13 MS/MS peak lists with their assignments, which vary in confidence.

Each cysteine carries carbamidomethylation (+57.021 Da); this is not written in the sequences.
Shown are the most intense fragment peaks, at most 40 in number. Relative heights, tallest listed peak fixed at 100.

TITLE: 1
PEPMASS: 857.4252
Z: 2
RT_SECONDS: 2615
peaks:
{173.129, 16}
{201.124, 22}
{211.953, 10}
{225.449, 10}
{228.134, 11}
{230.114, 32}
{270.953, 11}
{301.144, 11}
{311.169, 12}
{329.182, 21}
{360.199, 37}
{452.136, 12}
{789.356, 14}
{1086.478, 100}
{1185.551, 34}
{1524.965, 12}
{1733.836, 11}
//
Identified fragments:
| m/z | ion |
|---|---|
| 173.129 | a2 |
| 201.124 | b2 |
| 228.134 | internal QV |
| 230.114 | internal TQ |
| 311.169 | internal VTQ-H2O |
| 329.182 | internal VTQ |
| 360.199 | y3 |
| 789.356 | y7 |
| 1086.478 | y10 |
| 1185.551 | y11 |
Putative IDs: {"TVTQVVPAEGQEN[+0.9840]GQR": "strong, 90%"}
Taxon: Homo sapiens

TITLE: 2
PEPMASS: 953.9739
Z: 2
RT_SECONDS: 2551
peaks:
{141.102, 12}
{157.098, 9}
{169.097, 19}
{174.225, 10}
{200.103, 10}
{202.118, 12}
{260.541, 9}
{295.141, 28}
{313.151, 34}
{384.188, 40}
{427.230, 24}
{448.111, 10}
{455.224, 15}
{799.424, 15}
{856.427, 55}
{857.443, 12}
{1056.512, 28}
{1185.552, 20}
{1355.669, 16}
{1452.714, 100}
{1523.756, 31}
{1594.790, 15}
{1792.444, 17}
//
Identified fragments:
| m/z | ion |
|---|---|
| 141.102 | internal AP-CO |
| 157.098 | a2 |
| 169.097 | internal AP |
| 200.103 | internal QA |
| 295.141 | b3-H2O |
| 313.151 | b3 |
| 384.188 | b4 |
| 427.230 | a5 |
| 455.224 | b5 |
| 856.427 | y9 |
| 1056.512 | y11 |
| 1185.552 | y12 |
| 1355.669 | y14 |
| 1452.714 | y15 |
| 1523.756 | y16 |
| 1594.790 | y17 |
Putative IDs: {"PSQAAPAVEAEGPGSSQAPR": "strong, 90%"}
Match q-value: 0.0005 | Taxon: Homo sapiens

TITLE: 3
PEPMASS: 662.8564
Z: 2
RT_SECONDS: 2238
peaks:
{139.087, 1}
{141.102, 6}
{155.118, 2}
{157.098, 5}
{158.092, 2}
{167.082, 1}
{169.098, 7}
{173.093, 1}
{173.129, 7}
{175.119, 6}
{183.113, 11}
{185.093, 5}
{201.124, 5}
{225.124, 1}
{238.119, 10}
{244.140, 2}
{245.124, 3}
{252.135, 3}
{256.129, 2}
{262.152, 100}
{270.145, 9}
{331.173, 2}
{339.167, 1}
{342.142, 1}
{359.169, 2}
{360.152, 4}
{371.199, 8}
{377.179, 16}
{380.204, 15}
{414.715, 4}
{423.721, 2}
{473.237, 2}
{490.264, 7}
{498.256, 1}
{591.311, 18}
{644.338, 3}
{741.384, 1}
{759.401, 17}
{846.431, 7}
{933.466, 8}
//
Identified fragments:
| m/z | ion |
|---|---|
| 158.092 | y1-NH3 |
| 175.119 | y1 |
| 201.124 | a2 |
| 244.140 | y2-H2O |
| 245.124 | y2-NH3 |
| 262.152 | y2 |
| 359.169 | y3-H2O |
| 360.152 | y3-NH3 |
| 377.179 | y3 |
| 473.237 | y4-NH3 |
| 490.264 | y4 |
Putative IDs: {"LDKPHKDLDSR with an M+1 precursor": "moderate, 70%"}

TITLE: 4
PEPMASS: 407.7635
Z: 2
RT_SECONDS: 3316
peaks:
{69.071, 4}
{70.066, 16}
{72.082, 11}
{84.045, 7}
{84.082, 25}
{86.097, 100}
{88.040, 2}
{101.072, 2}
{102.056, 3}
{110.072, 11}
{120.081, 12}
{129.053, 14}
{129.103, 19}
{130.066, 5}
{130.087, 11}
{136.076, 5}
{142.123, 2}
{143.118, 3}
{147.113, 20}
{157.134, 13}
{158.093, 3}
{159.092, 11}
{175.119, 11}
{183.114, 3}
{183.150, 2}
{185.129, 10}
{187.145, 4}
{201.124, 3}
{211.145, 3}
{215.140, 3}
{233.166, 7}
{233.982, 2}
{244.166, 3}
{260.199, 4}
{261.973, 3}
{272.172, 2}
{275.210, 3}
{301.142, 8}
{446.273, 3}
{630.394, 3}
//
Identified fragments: no assignments
Putative IDs: not identified

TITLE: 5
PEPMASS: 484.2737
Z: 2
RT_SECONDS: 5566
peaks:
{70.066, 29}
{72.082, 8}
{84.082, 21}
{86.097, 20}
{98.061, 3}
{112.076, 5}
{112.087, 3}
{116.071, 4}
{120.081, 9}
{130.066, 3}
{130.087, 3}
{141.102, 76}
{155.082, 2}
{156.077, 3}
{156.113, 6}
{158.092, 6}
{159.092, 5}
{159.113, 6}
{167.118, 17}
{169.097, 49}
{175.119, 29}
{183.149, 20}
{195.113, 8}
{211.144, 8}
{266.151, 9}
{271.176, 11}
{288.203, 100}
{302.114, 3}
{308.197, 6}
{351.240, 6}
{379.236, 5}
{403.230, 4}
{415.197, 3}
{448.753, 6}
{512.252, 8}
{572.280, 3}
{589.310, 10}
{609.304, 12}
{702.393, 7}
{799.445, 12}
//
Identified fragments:
| m/z | ion |
|---|---|
| 70.066 | immonium P |
| 86.097 | immonium L/I |
| 112.087 | immonium R-NH3 |
| 141.102 | internal PA-CO |
| 158.092 | y1-NH3 |
| 159.092 | immonium W |
| 167.118 | internal PP-CO |
| 169.097 | internal PA |
| 175.119 | y1 |
| 183.149 | a2 |
| 195.113 | internal PP |
| 211.144 | b2 |
| 266.151 | internal PPA |
| 271.176 | y2-NH3 |
| 288.203 | y2 |
| 302.114 | internal N[+0.9840]W |
| 308.197 | b3 |
| 351.240 | a4 |
| 379.236 | b4 |
| 415.197 | internal N[+0.9840]WL |
| 572.280 | y4-NH3 |
| 589.310 | y4 |
Putative IDs: {"LPPAN[+0.9840]WLR": "moderate, 80%", "LPPAWN[+0.9840]LR": "very weak, 10%"}

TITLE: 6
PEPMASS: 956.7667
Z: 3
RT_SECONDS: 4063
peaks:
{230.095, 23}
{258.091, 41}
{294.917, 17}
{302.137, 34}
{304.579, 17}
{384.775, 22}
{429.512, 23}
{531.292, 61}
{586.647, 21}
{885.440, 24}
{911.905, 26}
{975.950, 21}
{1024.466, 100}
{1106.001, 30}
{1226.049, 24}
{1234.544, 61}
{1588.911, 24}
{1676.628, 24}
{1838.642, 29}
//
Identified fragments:
| m/z | ion |
|---|---|
| 230.095 | internal PC-CO |
| 258.091 | internal PC |
| 302.137 | internal TEA |
| 531.292 | y5 |
| 885.440 | y8 |
| 911.905 | y18++ |
| 975.950 | y20++ |
| 1024.466 | y21++ |
| 1106.001 | y22++ |
| 1226.049 | y24-NH3++ |
| 1234.544 | y24++ |
Putative IDs: {"VTEAPCYPGAPSTEASGQTGPQEPTSAR with a sodium ion in place of a proton (+21.982 Da) (unlocalised)": "weak, 40%"}

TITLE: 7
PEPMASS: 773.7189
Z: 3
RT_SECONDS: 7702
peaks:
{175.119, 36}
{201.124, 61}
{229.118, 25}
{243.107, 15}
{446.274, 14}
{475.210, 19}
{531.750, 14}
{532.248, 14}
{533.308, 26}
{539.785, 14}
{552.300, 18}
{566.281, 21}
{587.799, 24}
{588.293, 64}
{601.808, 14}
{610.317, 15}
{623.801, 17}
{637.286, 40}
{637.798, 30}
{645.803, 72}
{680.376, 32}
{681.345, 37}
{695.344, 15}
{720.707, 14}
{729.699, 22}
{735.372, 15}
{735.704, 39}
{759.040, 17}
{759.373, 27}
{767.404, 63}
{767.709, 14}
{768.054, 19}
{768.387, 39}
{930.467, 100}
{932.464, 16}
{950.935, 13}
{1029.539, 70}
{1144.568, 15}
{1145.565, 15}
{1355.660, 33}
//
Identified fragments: no assignments
Putative IDs: no reliable match

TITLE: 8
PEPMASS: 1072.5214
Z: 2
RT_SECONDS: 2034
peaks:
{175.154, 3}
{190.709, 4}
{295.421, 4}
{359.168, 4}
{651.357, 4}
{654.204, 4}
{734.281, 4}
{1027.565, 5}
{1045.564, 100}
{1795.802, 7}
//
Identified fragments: no assignments
Putative IDs: no confident match

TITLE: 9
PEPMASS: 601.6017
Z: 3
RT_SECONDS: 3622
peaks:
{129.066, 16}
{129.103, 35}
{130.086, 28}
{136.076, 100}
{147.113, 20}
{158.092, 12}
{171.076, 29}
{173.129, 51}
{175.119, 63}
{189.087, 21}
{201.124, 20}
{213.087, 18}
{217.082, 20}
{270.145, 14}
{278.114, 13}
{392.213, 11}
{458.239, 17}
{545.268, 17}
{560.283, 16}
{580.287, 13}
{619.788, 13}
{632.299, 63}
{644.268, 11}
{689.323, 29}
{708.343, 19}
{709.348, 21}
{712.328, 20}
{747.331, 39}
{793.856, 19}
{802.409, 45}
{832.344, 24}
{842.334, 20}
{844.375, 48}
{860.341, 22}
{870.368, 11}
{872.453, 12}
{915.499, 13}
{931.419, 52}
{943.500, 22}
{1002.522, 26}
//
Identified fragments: no assignments
Putative IDs: not identified

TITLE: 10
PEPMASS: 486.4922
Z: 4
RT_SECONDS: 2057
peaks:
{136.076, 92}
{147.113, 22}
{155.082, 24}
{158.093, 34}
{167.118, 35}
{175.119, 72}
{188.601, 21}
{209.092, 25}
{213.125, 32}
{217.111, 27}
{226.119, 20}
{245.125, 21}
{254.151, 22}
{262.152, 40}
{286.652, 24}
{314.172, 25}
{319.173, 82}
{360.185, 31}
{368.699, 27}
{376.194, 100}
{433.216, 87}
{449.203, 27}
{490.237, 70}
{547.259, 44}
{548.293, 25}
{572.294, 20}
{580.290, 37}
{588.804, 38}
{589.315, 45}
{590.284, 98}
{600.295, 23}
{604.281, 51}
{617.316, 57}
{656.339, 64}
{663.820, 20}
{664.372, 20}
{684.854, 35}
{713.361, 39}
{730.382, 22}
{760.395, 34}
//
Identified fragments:
| m/z | ion |
|---|---|
| 155.082 | internal PG |
| 158.093 | y1-NH3 |
| 175.119 | y1 |
| 188.601 | y4++ |
| 217.111 | y5++ |
| 226.119 | internal PQ |
| 245.125 | y2-NH3 |
| 262.152 | y2 |
| 319.173 | y3 |
| 376.194 | y4 |
| 433.216 | y5 |
| 490.237 | y6 |
| 547.259 | y7 |
| 604.281 | b5 |
Putative IDs: {"RAEPQGREAPGPAGGGGGGSR plus a sodium ion in place of a proton (+21.982 Da), site not determined": "weak, 40%"}

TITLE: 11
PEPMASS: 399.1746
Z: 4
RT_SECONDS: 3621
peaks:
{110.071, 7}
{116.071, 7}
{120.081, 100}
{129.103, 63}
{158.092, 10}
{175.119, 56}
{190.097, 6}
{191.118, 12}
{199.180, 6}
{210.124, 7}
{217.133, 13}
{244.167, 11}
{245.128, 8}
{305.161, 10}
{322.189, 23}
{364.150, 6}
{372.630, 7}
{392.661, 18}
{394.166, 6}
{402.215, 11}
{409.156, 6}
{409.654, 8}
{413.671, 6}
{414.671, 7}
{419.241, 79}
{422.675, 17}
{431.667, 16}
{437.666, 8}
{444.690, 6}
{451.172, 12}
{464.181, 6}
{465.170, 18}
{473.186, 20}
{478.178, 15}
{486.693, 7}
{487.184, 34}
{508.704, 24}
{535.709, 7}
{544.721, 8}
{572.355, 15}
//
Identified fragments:
| m/z | ion |
|---|---|
| 120.081 | immonium F |
| 158.092 | y1-NH3 |
| 175.119 | y1 |
| 191.118 | a2 |
| 210.124 | y3++ |
| 217.133 | internal PF-CO |
| 245.128 | internal PF |
| 305.161 | y2-NH3 |
| 322.189 | y2 |
| 372.630 | b6++ |
| 402.215 | y3-NH3 |
| 419.241 | y3 |
| 478.178 | b8-H2O++ |
| 487.184 | b8++ |
Putative IDs: {"AFKDEDTQAMPFR and a calcium ion in place of two protons (+37.947 Da), position not fixed by the fragments": "weak, 40%"}

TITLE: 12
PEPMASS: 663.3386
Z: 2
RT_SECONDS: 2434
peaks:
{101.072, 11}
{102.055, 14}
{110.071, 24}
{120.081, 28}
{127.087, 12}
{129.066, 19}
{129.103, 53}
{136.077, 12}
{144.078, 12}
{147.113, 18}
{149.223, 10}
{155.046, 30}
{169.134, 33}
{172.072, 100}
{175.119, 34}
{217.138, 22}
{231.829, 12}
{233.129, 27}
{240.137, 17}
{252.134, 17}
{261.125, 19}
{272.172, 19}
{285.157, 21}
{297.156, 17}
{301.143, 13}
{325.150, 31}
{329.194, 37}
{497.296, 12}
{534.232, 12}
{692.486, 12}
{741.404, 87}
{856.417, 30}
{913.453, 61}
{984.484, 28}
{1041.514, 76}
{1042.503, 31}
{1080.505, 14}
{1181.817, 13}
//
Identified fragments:
| m/z | ion |
|---|---|
| 101.072 | immonium Q |
| 129.066 | internal GA |
| 144.078 | a2 |
| 155.046 | b2-NH3 |
| 172.072 | b2 |
| 175.119 | y1 |
| 272.172 | y2 |
| 285.157 | b3 |
| 325.150 | b4-NH3 |
| 329.194 | y3 |
| 741.404 | y7 |
| 856.417 | y8 |
| 913.453 | y9 |
| 984.484 | y10 |
| 1041.514 | y11 |
Putative IDs: {"GNLGAGN[+0.9840]GNLQGPR": "very strong, 99%"}
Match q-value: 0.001 | Taxon: Homo sapiens

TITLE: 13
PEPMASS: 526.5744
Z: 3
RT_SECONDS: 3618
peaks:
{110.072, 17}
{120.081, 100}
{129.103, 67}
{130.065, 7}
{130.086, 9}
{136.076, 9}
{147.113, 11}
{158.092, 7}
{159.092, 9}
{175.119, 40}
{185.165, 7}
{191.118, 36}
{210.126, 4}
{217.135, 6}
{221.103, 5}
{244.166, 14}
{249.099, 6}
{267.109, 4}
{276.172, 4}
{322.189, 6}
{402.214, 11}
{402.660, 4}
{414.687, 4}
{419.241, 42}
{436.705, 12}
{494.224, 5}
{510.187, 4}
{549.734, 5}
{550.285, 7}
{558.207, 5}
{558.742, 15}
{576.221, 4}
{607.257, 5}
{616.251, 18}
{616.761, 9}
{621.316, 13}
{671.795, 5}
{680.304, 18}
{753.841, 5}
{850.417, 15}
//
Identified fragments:
| m/z | ion |
|---|---|
| 120.081 | immonium F |
| 158.092 | y1-NH3 |
| 175.119 | y1 |
| 191.118 | a2 |
| 210.126 | y3++ |
| 276.172 | internal FK |
| 322.189 | y2 |
| 402.214 | y3-NH3 |
| 419.241 | y3 |
| 494.224 | y8++ |
| 549.734 | y9-H2O++ |
| 550.285 | y4 |
| 558.742 | y9++ |
| 607.257 | y10-H2O++ |
| 616.251 | y10++ |
| 621.316 | y5 |
| 671.795 | y11-NH3++ |
| 680.304 | y11++ |
| 753.841 | y12++ |
| 850.417 | y7 |
Putative IDs: {"AFKDEDTQAMPFR, carrying a sodium ion in place of a proton (+21.982 Da) at an undetermined site": "strong, 90%"}
Taxon: Gallus gallus

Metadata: Sampled organism(s): Homo sapiens. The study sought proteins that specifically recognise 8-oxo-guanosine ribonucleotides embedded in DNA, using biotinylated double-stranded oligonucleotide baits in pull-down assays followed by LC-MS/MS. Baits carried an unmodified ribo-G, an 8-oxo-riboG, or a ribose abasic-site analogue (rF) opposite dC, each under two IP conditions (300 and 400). Protease used: trypsin. The fragmentation method was HCD, and the measurements were made on Q Exactive.